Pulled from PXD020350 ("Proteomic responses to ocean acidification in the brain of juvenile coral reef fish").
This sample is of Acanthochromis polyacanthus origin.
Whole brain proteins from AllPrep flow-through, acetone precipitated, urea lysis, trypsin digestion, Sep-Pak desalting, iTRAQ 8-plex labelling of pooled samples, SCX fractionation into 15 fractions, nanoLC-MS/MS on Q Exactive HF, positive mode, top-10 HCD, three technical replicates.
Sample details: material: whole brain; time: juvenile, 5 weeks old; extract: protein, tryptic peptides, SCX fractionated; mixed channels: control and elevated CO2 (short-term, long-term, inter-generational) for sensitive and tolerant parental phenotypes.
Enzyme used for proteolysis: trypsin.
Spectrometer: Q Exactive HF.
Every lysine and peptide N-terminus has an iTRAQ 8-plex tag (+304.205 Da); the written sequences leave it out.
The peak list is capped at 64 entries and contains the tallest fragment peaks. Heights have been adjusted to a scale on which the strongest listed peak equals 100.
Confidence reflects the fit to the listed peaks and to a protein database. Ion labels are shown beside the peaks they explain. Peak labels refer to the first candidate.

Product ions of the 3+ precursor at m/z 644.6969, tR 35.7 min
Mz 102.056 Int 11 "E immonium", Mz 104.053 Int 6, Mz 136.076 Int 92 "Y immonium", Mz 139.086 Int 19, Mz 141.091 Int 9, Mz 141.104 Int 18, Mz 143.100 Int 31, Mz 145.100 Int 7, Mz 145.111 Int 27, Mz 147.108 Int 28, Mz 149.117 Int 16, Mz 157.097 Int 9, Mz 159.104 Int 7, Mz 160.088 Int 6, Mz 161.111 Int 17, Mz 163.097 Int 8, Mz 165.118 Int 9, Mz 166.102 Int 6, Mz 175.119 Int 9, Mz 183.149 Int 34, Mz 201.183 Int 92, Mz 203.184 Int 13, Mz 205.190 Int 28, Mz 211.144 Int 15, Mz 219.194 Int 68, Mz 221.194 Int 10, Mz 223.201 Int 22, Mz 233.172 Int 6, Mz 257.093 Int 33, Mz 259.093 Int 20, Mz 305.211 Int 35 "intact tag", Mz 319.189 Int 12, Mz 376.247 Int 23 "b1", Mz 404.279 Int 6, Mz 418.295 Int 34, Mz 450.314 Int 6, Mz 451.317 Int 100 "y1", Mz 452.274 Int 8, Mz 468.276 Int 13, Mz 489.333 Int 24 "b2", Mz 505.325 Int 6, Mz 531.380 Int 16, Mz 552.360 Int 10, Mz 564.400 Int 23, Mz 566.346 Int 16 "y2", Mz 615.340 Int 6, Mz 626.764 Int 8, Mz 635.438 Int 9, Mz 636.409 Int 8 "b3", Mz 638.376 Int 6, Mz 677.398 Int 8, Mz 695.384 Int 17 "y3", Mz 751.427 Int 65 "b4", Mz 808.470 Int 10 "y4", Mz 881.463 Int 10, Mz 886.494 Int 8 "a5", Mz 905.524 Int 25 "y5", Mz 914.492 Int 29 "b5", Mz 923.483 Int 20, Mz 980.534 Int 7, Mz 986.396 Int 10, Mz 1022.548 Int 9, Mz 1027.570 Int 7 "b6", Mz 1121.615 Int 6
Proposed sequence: ALFDYIPLEDK (90%)
Modifications: only the fixed ones
Explained intensity: 37%
Backbone bonds with an ion: 10 of 10
Precursor neutral mass: 1931.069 Da